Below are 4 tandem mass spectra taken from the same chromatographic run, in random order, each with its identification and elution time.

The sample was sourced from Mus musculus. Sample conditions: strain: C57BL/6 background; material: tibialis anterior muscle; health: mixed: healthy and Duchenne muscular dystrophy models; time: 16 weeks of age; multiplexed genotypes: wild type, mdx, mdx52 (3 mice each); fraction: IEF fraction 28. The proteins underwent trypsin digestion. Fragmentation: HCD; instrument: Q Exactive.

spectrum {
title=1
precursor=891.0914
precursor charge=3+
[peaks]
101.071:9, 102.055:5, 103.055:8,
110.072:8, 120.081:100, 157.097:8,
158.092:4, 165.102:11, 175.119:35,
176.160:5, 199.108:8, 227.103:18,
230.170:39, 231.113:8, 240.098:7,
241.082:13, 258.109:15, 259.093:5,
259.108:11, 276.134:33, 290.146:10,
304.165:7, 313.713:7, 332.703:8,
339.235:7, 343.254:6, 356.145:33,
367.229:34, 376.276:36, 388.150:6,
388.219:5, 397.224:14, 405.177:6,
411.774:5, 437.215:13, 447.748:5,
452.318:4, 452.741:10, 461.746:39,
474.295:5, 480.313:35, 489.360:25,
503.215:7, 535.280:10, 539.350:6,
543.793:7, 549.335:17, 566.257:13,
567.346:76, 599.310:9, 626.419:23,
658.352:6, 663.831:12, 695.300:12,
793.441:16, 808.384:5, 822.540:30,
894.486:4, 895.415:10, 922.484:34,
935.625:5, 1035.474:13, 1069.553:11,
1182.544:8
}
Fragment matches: 101.071 (imm. Q); 102.055 (imm. E); 110.072 (imm. H); 120.081 (imm. F); 158.092 (y1-NH3); 175.119 (y1); 199.108 (internal PE-CO); 227.103 (internal PE); 230.170 (intact tag); 240.098 (internal QE-H2O); 241.082 (internal EE-H2O); 258.109 (internal QE); 259.093 (internal EE); 276.134 (internal FQ); 290.146 (y2); 304.165 (internal VFG); 332.703 (b4²⁺); 339.235 (a1); 356.145 (internal PEE); 367.229 (b1); 388.219 (b5-H2O²⁺); 397.224 (b5²⁺); 405.177 (internal EFQ); 437.215 (y3); 452.318 (a2); 452.741 (b6-H2O²⁺); 461.746 (b6²⁺); 480.313 (b2); 503.215 (internal PEEF); 535.280 (b7²⁺); 539.350 (a3); 549.335 (b3-H2O); 566.257 (y4); 567.346 (b3); 599.310 (b8²⁺); 663.831 (b9²⁺); 695.300 (y5); 793.441 (b5); 808.384 (y6); 894.486 (a6); 895.415 (y7); 922.484 (b6); 1035.474 (y9-CH4SO); 1069.553 (b7); 1182.544 (y10-CH4SO)
Call: [TMT6plex]-HLSPEEFQEVFGM[Oxidation]SIEEFDR
Probability correct: 99%
tR = 57.3 min

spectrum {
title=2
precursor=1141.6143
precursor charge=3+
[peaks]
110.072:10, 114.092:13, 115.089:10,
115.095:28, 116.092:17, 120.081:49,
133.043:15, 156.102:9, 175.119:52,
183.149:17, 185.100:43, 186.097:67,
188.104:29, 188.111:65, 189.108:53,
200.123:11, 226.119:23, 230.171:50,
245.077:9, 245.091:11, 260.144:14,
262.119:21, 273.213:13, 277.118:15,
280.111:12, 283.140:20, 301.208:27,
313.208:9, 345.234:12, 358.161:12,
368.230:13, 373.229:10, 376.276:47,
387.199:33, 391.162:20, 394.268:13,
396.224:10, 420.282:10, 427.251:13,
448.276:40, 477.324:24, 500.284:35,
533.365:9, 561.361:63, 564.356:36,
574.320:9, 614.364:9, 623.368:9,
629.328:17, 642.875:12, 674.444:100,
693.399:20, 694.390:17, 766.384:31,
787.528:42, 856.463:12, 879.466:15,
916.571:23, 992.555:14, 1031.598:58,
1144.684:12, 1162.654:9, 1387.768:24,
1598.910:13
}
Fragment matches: 110.072 (imm. H); 120.081 (imm. F); 133.043 (imm. C(cam)); 175.119 (y1); 185.100 (y3-H2O²⁺); 226.119 (internal PQ); 230.171 (intact tag); 245.077 (internal ED); 273.213 (a1); 277.118 (internal FE); 283.140 (internal PQG); 301.208 (b1); 358.161 (internal IED); 387.199 (y3); 396.224 (internal LPQG); 420.282 (a2); 448.276 (b2); 500.284 (y4); 533.365 (a3); 561.361 (b3); 629.328 (y5); 674.444 (b4); 694.390 (y12²⁺); 766.384 (y6); 787.528 (b5); 879.466 (y7); 916.571 (b6); 992.555 (y8); 1031.598 (b7); 1144.684 (b8); 1162.654 (y10); 1387.768 (y12)
Call: [TMT6plex]-AFLLIEDLTGSC[Carbamidomethyl]FEPLPQGLLLHELPDR
Probability correct: 99%
tR = 61.3 min

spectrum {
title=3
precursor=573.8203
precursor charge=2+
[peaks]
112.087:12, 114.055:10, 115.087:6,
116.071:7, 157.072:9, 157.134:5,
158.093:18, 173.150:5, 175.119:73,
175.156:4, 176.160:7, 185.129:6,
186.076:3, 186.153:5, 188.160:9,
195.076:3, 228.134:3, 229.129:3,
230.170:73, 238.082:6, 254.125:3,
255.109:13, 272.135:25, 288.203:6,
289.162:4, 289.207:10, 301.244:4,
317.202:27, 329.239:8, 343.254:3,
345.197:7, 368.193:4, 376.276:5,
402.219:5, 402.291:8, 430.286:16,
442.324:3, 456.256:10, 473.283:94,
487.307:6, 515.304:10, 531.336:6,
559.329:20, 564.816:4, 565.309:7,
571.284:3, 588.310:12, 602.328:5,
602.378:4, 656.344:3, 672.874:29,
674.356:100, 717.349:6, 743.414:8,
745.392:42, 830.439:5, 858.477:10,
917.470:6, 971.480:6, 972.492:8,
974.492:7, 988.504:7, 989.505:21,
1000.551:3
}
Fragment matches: 112.087 (imm. R-NH3); 157.134 (internal AL-CO); 158.093 (y1-NH3); 175.119 (y1); 185.129 (internal AL); 228.134 (internal LN); 230.170 (intact tag); 272.135 (y2-NH3); 289.162 (y2); 289.207 (a1); 317.202 (b1); 402.291 (a2); 430.286 (b2); 456.256 (y4-NH3); 473.283 (y4); 531.336 (a3); 559.329 (b3); 564.816 (parent-H2O²⁺); 565.309 (parent-NH3²⁺); 571.284 (y5-NH3); 588.310 (y5); 656.344 (b4-H2O); 674.356 (b4); 717.349 (y6); 745.392 (b5); 830.439 (y7); 858.477 (b6)
Call: [TMT6plex]-SLEDALNR
Probability correct: 99%
tR = 37.4 min

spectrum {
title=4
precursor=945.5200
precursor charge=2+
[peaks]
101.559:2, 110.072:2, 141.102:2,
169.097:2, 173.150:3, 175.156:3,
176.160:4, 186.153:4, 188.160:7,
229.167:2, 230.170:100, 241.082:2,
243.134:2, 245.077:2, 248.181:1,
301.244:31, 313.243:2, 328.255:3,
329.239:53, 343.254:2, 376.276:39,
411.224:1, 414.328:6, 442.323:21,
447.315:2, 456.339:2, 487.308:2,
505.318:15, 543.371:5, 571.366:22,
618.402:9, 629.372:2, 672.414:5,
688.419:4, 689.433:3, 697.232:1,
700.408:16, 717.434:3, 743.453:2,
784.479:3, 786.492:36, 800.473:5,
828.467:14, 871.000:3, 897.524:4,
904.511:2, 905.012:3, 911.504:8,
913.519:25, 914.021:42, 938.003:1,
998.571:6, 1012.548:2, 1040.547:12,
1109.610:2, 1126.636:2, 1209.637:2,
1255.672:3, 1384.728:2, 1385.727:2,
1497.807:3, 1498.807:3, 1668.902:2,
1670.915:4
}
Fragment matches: 141.102 (internal PA-CO); 169.097 (internal PA); 230.170 (intact tag); 243.134 (internal IE); 301.244 (a1); 329.239 (b1); 376.276 (y1); 411.224 (internal EPAL); 414.328 (a2); 442.323 (b2); 487.308 (y2-H2O); 505.318 (y2); 543.371 (a3); 571.366 (b3); 618.402 (y3); 672.414 (y4-NH3); 689.433 (y4); 700.408 (b4); 786.492 (y5); 800.473 (a5); 828.467 (b5); 897.524 (y6-H2O); 911.504 (b6-CH4SO); 913.519 (parent-CH4SO²⁺); 914.021 (parent-CH4SO²⁺ M+1); 998.571 (y7-CH4SO); 1040.547 (b7-CH4SO); 1126.636 (y8-CH4SO); 1255.672 (y9-CH4SO); 1385.727 (b10); 1497.807 (y11-CH4SO); 1498.807 (y11-CH4SO M+1)
Call: [TMT6plex]-VIEEQM[Oxidation]EPALEK[TMT6plex]
Probability correct: 99%
tR = 42.3 min